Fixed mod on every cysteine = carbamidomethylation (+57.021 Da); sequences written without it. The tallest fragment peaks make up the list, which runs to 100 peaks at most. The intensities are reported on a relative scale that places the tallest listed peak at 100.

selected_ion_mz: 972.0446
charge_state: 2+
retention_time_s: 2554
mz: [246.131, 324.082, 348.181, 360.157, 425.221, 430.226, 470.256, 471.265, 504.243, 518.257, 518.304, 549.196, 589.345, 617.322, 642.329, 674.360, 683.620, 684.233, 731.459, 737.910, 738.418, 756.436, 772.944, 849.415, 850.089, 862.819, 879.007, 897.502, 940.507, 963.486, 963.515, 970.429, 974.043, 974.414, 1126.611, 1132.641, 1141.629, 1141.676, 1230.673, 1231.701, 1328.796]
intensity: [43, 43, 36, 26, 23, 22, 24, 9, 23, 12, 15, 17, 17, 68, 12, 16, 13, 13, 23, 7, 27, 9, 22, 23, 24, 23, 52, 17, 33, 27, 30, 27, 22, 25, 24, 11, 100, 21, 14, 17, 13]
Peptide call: ADLVAFGKPFIANPDLVR
ID confidence: 0.90
Formula: C91H143N23O24; Matched intensity: 34%; Cleavages seen: 8 of 17; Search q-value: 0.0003; Protein match: Oxidoreductase, FMN-binding (BruAb2_0331, Q579C2); Stretches of unproven order: A1-D2, L3-V4, P9-F10, I11-A12, N13-R18
Fragment assignments: 897.502: y8 | 1141.629: y10 | 772.944: y14^2+ | 879.007: y16^2+ | 470.256: b5 | 617.322: b6 | 674.360: b7 | 1230.673: b12 | 963.515: precursor-17^2+

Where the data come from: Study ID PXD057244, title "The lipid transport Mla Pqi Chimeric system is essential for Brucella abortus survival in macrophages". The sample material stems from Brucella abortus. Cells lysed with DDM buffer and sonicated; avidin blocking; MpcA-StrepTag affinity purification on MagStrep XT beads; FASP tryptic digestion; LC-MS/MS on a timsTOF Pro. Recorded for this sample: material: cell lysate; extract: Strep-tag affinity pull-down of MpcA (MagStrep XT beads). Protein cleavage by trypsin. The instrument in this experiment was timsTOF Pro.